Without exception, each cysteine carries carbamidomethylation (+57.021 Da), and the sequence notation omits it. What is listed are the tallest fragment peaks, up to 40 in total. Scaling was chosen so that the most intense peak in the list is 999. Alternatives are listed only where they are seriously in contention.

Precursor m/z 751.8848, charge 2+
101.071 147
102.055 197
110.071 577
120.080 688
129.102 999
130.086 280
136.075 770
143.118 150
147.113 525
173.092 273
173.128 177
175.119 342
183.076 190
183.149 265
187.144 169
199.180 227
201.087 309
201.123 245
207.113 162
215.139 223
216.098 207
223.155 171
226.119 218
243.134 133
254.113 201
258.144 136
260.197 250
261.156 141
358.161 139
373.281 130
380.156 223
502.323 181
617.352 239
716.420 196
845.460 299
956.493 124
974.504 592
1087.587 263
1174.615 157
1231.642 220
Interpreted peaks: y1 +K 147.113 | y2 +I 260.197 | y3 +I 373.281 | y4 +E 502.323 | y5 +D 617.352 | y6 +V 716.420 | y7 +Q(+0.98) 845.460 | y8 +E 974.504 | y9 +L 1087.587 | y10 +S 1174.615 | y11 +G 1231.642 | b2 +EA 201.087 | y1-H2O 129.102 | y1-NH3 130.086 | y8-H2O 956.493 | b2-H2O 183.076 | b3-H2O 254.113 | a1 102.055 | a2 173.092 | int(SL-CO) 173.128 | int(SL) 201.123 | int(LE-CO) 215.139 | int(AGS) 216.098 | int(LE) 243.134 | int(GSL) 258.144 | int(EQ(+0.98)V) 358.161
Candidates: {"EAAGSLEQ(+0.98)VDEIIK": "99%"}
Calculated mass: 1501.7512 Da; Precursor mass error: +2.6 ppm; Intensity explained: 62%; Cleavages seen: 12 of 13; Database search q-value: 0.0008; Protein match: 4-hydroxy-tetrahydrodipicolinate synthase (dapA, A0A2M8M7C7); Precursor neutral mass: 1501.755 Da

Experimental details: The biological source of the sample is Prevotella intermedia ATCC 25611 = DSM 20706. Experimental condition: strain: ATCC 25611; medium: brain-heart infusion and tryptic soy broth with hemin, vitamin K and cysteine; time: 24 h growth. The protease used was trypsin. Data were collected on Orbitrap Fusion Lumos.